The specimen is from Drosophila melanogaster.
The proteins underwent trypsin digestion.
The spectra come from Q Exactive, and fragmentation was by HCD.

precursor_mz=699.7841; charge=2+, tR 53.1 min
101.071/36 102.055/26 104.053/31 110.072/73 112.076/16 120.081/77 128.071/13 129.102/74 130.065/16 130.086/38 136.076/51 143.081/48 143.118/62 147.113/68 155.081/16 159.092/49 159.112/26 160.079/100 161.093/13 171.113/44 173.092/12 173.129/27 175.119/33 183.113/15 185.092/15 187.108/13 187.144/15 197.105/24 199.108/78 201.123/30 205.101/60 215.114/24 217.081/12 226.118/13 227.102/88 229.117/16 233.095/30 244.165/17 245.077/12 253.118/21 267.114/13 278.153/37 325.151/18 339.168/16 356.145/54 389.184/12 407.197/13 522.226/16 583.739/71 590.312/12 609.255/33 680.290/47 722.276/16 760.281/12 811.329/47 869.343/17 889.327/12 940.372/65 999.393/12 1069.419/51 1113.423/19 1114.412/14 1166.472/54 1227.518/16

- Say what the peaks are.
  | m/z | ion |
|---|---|
| 102.055 | E immonium |
| 104.053 | M immonium |
| 129.102 | y1-H2O |
| 130.086 | y1-NH3 |
| 147.113 | y1 |
| 205.101 | a2 |
| 233.095 | b2 |
| 278.153 | y2 |
| 356.145 | internal PEE |
| 389.184 | y3-H2O |
| 407.197 | y3 |
| 522.226 | y4 |
| 583.739 | y10++ |
| 609.255 | y5 |
| 680.290 | y6 |
| 811.329 | y7 |
| 940.372 | y8 |
| 1069.419 | y9 |
| 1166.472 | y10 |

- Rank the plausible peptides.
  {"MTPEEMASDEMK": 0.99}

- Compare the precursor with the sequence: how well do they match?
  A theoretical m/z of 699.7829 puts the error at +1.7 ppm.

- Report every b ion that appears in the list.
  b2.

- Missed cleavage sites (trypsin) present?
  There are none.